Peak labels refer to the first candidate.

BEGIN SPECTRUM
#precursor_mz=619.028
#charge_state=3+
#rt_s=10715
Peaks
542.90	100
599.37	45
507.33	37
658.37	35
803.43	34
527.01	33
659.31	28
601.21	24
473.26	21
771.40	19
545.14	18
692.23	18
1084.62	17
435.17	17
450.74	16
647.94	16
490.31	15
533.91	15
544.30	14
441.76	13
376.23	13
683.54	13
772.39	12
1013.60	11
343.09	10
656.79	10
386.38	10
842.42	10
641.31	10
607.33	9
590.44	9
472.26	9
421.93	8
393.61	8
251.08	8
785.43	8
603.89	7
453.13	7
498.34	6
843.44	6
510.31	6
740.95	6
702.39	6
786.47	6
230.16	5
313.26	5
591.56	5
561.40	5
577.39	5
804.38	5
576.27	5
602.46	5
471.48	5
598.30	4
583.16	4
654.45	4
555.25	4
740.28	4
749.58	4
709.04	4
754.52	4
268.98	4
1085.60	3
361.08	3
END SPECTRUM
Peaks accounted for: y1 +K(tmt) = 376.23 | y3 +AN = 561.40 | y4 +D(-h2o) = 658.37 | y5 +L = 771.40 | y5^2+ = 386.38 | y6 +A = 842.42 | y6^2+ = 421.93 | y8^2+ +PL = 527.01 | y9^2+ +T = 577.39 | b4 = 702.39 | b5 +T = 803.43 | b6^2+ +P = 450.74 | b7 +L = 1013.60 | b7^2+ = 507.33 | b8 +A = 1084.62 | b8^2+ = 542.90 | b9^2+ +L = 599.37 | b10^2+ +D(-h2o) = 647.94 | y3-NH3 = 544.30 | y4-NH3 = 641.31 | y5-NH3 = 754.52 | b5-H2O = 785.43 | b6-H2O^2+ = 441.76 | b7-H2O^2+ = 498.34 | b8-H2O^2+ = 533.91 | b9-H2O^2+ = 590.44 | b2-H2O or y2-H2O = 472.26 | y2-NH3 or b2-NH3 = 473.26 | y2 or b2 = 490.31 | y11^2+ or b11^2+ = 683.54 | y5 isotope = 772.39 | b5 isotope = 804.38 | y6 isotope = 843.44 | b8 isotope = 1085.60
Proposed sequence: (tmt)-LFPDTPLALD(-h2o)ANK(tmt) (90%)
Chemical formula: C81[13C]8H141N17[15N]2O23 | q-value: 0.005 | Protein match: Interleukin enhancer-binding factor 3 (ILF3, Q12906) | Position in protein: 588-600 | Organism: Homo sapiens | Stretches of unproven order: L1-D4, A11-N12

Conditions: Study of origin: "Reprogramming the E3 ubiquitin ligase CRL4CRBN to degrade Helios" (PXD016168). Sample organism: Homo sapiens. Conditions of this sample: run type: fraction series; strain: Jurkat; material: cells; health: T-cell acute lymphoblastic leukemia cell line; time: 4 hours; tmt channels: vehicle (DMSO) x3, ALV1 1 µM, ALV2 1 µM; fraction: 2. enzyme=trypsin. Fragmentation by CID; spectra measured on Orbitrap Fusion Lumos. Expect fragment mass errors of up to 0.5 m/z.